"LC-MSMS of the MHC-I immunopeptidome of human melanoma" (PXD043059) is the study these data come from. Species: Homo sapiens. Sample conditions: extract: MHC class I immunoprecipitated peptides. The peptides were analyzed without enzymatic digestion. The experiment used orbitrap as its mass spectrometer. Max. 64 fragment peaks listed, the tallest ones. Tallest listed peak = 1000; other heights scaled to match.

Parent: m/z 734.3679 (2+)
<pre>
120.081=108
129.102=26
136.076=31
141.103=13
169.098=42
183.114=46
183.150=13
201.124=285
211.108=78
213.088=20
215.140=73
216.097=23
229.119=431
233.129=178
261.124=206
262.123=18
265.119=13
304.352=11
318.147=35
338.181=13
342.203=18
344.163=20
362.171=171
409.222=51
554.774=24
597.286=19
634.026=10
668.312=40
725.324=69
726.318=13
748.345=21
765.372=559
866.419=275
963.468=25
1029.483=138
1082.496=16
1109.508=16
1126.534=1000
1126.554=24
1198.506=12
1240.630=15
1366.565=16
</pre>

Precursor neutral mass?
Evaluating 2 × (m/z − 1.00728) gives 1466.721 Da.

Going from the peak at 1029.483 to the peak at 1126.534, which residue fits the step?
Taking the difference yields 97.051, in agreement with proline (P), residue mass 97.053.

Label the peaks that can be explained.
imm(Y) 136.076 | internal PA-CO 141.103 | internal PA 169.098 | a2 201.124 | b2-H2O 211.108 | b2 229.119 | internal PY-CO 233.129 | internal PY 261.124 | internal YT 265.119 | y2 338.181 | b3 342.203 | internal PYT-H2O 344.163 | internal PYT 362.171 | y4 597.286 | y6-NH3 748.345 | y6 765.372 | y7 866.419 | y8 1029.483 | y9-NH3 1109.508 | y9 1126.534

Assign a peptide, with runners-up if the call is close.
EVIPYTPAMQRY (confident)

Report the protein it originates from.
Heme oxygenase 1 (HMOX1, P09601), residues 103 to 114.

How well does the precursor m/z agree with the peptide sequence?
Error in ppm: -1.0 (calculated m/z 734.3687).

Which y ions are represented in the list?
y2, y4, y6, y7, y8 and y9.

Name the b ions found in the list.
b2 and b3.